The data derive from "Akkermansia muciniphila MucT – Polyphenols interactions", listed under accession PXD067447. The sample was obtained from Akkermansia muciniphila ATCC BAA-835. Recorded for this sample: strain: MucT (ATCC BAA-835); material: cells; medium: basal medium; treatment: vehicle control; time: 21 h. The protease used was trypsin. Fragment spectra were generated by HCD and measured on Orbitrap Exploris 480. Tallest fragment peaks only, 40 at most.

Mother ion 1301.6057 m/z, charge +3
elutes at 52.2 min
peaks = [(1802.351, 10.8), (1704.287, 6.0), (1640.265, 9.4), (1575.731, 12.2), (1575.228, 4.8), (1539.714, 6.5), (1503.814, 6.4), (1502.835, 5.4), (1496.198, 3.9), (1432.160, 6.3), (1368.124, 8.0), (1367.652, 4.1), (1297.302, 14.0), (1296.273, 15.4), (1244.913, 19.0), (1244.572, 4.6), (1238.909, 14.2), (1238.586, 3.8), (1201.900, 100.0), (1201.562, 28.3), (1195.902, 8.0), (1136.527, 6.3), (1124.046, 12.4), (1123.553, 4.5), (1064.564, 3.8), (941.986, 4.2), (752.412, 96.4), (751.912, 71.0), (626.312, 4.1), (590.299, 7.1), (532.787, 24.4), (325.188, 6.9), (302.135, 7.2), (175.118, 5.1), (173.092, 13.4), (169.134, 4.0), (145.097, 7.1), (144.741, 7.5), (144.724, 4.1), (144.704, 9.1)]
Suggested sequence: TAEPVQEASKEENEDNSYYTDPLIDAAMEIFRAR (tentative, 60%); alternatively other (tentative, 40%)
Measured neutral mass: 3901.795 Da
Peaks accounted for:
y13^2 isotope: 752.412
y13^2: 751.912
y9^2: 532.787
b2: 173.092
b3: 302.135
a2: 145.097
y10^2: 590.299
int(PVQ): 325.188
y1: 175.118
y19^2: 1123.553
b6: 626.312
y9: 1064.564